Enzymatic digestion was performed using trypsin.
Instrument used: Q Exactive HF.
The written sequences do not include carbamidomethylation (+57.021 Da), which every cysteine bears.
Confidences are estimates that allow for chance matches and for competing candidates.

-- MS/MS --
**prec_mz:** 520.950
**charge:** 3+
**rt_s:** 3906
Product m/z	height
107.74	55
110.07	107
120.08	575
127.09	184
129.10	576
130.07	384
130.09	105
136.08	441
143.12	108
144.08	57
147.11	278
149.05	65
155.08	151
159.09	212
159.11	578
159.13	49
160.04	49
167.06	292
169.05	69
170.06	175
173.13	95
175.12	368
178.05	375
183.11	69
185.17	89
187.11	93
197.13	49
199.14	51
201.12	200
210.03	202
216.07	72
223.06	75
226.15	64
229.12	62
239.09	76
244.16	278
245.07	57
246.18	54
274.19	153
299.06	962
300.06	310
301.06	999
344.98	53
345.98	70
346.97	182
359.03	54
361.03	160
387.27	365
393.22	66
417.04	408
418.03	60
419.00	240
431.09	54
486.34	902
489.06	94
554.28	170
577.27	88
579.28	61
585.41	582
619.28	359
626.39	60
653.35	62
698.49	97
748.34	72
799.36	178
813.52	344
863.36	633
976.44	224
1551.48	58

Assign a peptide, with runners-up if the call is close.
RDTM[+15.9949]VEDLVVLVR - 0.99

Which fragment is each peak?
486.34 (y(4)); 863.36 (b(7)); 585.41 (y(5)); 175.12 (y(1)); 387.27 (y(3)); 619.28 (b(5)); 813.52 (y(7)); 976.44 (b(8)); 799.36 (b(7)-CH4SO); 274.19 (y(2)); 698.49 (y(6)); 579.28 (b(10)-NH3^2+)

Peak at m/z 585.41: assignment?
Identity of m/z 585.41: y(5) - the last 5 residues (VVLVR), charge 1+.

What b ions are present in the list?
b5, b7 and b8.